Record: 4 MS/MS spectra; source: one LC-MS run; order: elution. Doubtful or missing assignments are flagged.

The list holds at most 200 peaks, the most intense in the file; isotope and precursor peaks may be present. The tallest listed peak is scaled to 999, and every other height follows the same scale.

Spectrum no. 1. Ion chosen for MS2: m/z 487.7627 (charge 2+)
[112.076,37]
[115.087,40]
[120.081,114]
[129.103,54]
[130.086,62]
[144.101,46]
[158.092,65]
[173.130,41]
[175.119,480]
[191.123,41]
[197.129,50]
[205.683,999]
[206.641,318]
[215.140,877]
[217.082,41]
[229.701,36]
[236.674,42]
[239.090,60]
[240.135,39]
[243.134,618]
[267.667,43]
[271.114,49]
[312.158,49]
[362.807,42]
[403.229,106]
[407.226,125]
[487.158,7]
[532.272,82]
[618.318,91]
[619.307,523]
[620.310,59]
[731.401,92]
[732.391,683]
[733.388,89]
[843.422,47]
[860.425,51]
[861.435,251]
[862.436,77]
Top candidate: no reliable match

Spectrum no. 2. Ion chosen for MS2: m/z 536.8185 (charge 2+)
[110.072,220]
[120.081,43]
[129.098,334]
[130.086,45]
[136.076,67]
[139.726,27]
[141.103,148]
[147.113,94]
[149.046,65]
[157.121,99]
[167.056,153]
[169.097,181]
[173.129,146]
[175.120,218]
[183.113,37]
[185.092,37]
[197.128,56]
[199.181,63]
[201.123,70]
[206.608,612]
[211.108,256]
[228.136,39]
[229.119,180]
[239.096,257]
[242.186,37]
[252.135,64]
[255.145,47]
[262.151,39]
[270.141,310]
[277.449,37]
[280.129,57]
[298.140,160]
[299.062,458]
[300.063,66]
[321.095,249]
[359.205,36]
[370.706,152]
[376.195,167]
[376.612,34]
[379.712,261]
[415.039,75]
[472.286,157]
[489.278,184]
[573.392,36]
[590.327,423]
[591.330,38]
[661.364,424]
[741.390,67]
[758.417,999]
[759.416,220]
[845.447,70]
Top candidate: no peptide assigned

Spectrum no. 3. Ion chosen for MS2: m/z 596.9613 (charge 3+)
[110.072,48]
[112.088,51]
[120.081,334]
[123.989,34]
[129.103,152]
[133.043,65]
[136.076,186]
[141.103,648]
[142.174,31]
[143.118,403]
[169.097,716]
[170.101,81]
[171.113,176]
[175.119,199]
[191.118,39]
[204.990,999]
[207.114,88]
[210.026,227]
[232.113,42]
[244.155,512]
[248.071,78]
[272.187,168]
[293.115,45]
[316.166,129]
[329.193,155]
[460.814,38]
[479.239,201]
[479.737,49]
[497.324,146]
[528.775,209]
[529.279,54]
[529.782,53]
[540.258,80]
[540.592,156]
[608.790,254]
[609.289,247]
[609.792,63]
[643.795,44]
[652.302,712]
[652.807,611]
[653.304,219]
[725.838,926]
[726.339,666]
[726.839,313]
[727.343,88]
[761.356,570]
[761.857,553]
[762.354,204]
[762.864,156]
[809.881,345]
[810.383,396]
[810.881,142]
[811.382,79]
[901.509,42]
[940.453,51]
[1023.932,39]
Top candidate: none found

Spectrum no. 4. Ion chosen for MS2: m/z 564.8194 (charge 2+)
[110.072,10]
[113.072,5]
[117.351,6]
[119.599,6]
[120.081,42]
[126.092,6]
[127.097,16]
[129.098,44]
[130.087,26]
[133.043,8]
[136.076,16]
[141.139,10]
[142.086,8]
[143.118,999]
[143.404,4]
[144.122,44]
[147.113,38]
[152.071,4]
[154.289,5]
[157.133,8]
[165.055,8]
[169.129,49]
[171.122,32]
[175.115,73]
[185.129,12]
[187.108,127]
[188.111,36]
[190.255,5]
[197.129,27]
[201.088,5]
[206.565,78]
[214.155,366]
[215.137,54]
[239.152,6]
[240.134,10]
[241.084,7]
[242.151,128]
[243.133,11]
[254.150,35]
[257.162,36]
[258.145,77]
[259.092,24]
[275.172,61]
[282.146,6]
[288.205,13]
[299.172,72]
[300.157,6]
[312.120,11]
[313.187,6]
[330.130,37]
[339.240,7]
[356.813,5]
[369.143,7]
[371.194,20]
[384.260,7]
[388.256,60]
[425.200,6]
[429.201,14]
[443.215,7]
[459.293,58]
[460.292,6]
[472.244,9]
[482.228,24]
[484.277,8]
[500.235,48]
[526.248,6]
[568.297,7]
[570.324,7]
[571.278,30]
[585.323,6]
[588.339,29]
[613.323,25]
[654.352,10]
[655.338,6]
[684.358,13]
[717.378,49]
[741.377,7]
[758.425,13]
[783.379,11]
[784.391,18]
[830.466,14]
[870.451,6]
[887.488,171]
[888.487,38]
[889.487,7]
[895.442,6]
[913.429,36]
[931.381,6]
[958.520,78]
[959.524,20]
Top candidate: no confident match

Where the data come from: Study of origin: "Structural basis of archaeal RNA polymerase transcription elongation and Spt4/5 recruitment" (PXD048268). Sampled organism(s): Pyrococcus furiosus. His-tag pulldown on MagneHis beads from lysed cells, acetone precipitation, SDS-PAGE with 23 gel slices, in-gel trypsin digestion, C18 nanoLC, Q Exactive HF DDA Top30; Mascot-merged results per lane. Sample details: material: His-tag affinity eluate from cell lysate; genotype: His-tagged rpoD (RNA polymerase subunit D); treatment: pulldown bait: His-tagged RNA polymerase; time: 12 hours growth; medium: half-strength SME with yeast extract, peptone, pyruvate; setting: 95 °C, anaerobic. Protease: trypsin. Instrument of acquisition: Q Exactive HF.